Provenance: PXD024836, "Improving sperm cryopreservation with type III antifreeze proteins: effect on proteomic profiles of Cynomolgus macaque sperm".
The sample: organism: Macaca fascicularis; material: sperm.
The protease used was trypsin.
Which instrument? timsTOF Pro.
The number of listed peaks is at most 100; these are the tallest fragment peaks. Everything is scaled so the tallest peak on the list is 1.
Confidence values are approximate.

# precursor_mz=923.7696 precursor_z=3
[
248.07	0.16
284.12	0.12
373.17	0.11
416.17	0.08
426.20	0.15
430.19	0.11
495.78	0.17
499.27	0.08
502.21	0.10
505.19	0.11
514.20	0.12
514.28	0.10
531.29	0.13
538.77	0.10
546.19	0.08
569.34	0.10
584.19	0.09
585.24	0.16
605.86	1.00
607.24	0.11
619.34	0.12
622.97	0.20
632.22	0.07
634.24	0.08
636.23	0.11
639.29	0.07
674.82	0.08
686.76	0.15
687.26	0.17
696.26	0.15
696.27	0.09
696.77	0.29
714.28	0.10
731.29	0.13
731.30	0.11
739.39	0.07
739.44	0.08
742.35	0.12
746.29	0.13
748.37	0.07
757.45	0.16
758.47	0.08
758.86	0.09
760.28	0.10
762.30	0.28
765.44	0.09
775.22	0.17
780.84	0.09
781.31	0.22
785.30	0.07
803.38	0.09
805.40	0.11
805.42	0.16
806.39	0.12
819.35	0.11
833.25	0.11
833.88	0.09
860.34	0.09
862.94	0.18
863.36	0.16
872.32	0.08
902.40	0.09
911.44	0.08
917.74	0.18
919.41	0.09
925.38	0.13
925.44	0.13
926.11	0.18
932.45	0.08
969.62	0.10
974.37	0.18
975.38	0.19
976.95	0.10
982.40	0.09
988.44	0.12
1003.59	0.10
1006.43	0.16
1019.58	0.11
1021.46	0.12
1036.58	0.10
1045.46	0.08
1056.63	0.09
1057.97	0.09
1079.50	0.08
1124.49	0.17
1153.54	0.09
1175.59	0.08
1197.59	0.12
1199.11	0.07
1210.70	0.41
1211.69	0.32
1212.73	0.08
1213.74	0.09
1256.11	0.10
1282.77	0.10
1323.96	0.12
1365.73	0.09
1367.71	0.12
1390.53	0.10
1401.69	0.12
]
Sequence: DC(+57.02)VGAEVENAC(+57.02)AN(+0.98)PAPGSVILLENLR, probability 0.45; alternatively DC(+57.02)VGAEVEN(+0.98)AC(+57.02)ANPAPGSVILLENLR, probability 0.20; alternatively DC(+57.02)VGAEVENAC(+57.02)ANPAPGSVILLENLR via the M+1 peak, probability 0.15
Precursor neutral mass: 2768.287 Da
Peak annotations, taking the likeliest candidate: 531.29 (y4+), 757.45 (y6+), 969.62 (y8+), 1056.63 (y9+), 1210.70 (y11+), 605.86 (y11++), 862.94 (y16++), 632.22 (b6+), 731.30 (b7+), 860.34 (b8+), 974.37 (b9+), 739.44 (y6-H2O+), 248.07 (a2+)